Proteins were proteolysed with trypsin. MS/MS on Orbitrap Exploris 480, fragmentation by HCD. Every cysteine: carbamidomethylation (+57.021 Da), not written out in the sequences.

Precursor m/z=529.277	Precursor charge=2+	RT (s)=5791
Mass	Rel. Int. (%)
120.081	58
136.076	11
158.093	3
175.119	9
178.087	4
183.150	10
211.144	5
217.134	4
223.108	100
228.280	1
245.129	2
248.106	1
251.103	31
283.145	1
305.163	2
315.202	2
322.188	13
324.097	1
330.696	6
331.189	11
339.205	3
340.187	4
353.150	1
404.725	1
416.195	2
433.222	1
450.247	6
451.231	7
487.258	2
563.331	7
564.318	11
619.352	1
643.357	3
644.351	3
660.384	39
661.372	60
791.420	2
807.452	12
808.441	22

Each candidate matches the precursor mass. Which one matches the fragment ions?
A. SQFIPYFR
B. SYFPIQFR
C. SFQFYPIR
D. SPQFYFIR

Answer: B

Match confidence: almost certain, 99%
Assigned peaks: y1 (175.119), y2 (322.188), y3 (450.247), y4 (563.331), y5 (660.384), y5++ (330.696), y6 (807.452), b2 (251.103), y1-NH3 (158.093), y2-NH3 (305.163), y3-NH3 (433.222), y5-NH3 (643.357), a2 (223.108), int(PI-CO) (183.150), int(PI) (211.144), int(FP-CO) (217.134), int(FP) (245.129), int(PIQ) (339.205), F immonium (120.081), Y immonium (136.076)